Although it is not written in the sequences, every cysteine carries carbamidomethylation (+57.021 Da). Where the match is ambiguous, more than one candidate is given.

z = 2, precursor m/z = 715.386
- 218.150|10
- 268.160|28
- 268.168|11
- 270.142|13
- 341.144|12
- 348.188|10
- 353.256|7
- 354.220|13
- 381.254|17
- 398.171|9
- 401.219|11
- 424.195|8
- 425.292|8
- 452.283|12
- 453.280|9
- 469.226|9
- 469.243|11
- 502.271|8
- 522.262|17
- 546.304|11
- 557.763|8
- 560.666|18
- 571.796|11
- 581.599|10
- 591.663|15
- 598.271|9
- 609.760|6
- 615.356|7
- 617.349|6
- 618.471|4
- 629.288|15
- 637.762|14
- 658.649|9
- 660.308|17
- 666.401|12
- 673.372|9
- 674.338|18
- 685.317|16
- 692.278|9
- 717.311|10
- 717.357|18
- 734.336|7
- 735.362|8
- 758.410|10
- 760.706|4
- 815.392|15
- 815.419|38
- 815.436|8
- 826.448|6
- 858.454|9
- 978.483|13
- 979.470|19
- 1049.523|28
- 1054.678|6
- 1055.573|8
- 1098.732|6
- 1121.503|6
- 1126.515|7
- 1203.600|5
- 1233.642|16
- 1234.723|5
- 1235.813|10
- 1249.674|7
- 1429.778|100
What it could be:
1) PVAIAYGPDAVSAAK: 99%
Mods: none | Molecular formula: C65H104N16O20 | Theoretical neutral mass: 1428.7613 Da | Matched intensity: 21% | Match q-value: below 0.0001 | Source protein: Large ribosomal subunit protein uL10 (rplJ, B8GZW1) | Residues: 77-91 | Taxon: Caulobacter vibrioides | Precursor neutral mass: 1428.757 Da | Cleavage: one end was not made by the enzyme | Order taken from the database: P1-V2, P8-A13, A14-K15
Interpreted peaks:
y2: 218.150
y8: 758.410
y9: 815.419
y10: 978.483
y11: 1049.523
y13: 1233.642
b3: 268.168
b4: 381.254
b5: 452.283
b6: 615.356
a4: 353.256

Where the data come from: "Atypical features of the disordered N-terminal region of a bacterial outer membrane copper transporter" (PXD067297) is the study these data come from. Sample source (organism): Caulobacter vibrioides NA1000. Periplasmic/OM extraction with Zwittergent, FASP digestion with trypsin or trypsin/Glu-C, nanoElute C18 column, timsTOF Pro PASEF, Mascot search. Conditions of this sample: strain: NA1000; medium: PYE. Digested with trypsin. The instrument in this experiment was timsTOF Pro.